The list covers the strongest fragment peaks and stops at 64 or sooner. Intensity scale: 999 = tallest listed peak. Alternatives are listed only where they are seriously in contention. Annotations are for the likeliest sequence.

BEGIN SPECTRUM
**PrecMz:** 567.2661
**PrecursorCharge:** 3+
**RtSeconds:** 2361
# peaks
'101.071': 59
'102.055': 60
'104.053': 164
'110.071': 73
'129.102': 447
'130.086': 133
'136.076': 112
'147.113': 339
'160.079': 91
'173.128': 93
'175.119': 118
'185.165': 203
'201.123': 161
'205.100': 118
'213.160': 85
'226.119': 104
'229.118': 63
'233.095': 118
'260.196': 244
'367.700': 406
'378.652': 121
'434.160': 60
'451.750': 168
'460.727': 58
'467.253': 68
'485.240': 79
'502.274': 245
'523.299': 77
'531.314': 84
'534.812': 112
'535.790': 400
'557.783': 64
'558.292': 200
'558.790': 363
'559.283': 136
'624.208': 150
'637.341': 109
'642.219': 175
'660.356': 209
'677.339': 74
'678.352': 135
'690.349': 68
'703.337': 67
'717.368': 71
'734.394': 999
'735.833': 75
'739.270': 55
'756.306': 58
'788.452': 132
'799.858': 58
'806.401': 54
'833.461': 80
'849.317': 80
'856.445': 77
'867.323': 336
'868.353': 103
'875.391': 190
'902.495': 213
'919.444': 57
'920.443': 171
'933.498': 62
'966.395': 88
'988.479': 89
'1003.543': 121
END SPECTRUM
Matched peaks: 175.119 [y(1) +R] | 523.299 [y(4) +YGK] | 637.341 [y(5) +N] | 734.394 [y(6) +P] | 367.700 [y(6)^2+] | 833.461 [y(7) +V] | 642.219 [b(5)] | 739.270 [b(6) +P] | 867.323 [b(7) +Q] | 966.395 [b(8) +V] | 717.368 [y(6)-NH3] | 624.208 [b(5)-H2O] | 849.317 [b(7)-H2O] | 102.055 [a(1)] | 233.095 [a(2)] | 101.071 [imm. Q] | 104.053 [imm. M] | 110.071 [imm. H] | 136.076 [imm. Y]
Assignment: EMHEDPQVPNYGKR (99%)
PTMs: none
Molecular formula: C72H110N22O24S
Calculated monoisotopic mass: 1698.7784 Da
Residues whose order the peaks leave open: E1-D5, Y11-K13

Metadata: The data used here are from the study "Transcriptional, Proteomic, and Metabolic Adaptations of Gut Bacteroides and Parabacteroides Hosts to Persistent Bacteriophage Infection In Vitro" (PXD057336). Proteins were proteolysed with trypsin. Instrument: Orbitrap Exploris 480, HCD.